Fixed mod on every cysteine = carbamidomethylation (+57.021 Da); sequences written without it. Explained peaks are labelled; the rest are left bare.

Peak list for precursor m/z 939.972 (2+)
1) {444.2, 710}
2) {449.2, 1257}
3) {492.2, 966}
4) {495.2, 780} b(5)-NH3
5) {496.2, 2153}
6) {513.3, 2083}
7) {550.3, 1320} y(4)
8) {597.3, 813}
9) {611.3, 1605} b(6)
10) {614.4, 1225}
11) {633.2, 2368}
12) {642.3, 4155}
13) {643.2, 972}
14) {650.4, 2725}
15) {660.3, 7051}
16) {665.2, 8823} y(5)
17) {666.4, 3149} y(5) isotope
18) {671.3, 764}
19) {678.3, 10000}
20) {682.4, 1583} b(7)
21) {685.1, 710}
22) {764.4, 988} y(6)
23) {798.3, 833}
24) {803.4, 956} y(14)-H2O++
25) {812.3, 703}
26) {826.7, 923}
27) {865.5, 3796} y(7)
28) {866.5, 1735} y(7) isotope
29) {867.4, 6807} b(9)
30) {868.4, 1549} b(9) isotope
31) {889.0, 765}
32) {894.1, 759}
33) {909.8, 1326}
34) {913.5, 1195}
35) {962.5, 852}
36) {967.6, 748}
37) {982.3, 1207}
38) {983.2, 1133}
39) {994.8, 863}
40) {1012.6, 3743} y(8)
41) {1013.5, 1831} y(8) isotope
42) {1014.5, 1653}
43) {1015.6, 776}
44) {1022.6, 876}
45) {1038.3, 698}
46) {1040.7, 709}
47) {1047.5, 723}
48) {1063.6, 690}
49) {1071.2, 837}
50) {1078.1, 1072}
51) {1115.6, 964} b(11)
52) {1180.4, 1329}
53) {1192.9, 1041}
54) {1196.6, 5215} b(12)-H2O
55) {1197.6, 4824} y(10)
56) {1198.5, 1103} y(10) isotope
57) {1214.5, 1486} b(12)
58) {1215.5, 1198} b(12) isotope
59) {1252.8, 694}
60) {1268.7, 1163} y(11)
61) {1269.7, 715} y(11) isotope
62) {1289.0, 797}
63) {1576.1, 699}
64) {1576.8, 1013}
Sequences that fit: {"[Acetyl]-AAAQQVANAFTVDFVER": "99%"}
Bond coverage: 7 of 16; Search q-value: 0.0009; Precursor neutral mass: 1877.929 Da; Order not fixed by the main ion series: A1-V6, N8-A9, F14-R17

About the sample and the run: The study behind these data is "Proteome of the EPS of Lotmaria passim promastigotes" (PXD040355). Protease for the digest: trypsin. Spectra from LTQ Orbitrap Velos, fragmentation method CID. MS2 resolution: low (0.5 m/z tolerance).